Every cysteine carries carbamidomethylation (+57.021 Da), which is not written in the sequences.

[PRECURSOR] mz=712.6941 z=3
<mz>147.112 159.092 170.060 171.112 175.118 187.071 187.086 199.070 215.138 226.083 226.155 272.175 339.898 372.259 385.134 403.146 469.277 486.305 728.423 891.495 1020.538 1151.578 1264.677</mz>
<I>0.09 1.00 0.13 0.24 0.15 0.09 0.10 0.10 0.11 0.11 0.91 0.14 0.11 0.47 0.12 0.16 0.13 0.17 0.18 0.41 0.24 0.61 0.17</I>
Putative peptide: GIIWGEDTLMEYLENPKK (confidence 99%)
Chemical formula: C97H150N22O30S
Theoretical neutral mass: 2135.0609 Da
Matched intensity: 84%
Taxon: Homo sapiens
Peaks accounted for:
147.112,y1
159.092,imm. W
171.112,b2
187.071,int(GE)
215.138,int(TL)
226.155,int(PK)
372.259,y3
403.146,int(GEDT)
469.277,y4-17
486.305,y4
728.423,y6
891.495,y7
1020.538,y8
1151.578,y9
1264.677,y10

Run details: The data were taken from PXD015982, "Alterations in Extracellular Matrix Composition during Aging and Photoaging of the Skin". Species of origin: Homo sapiens. Proteolysis: trypsin. The experiment used LTQ Orbitrap Velos as its mass spectrometer.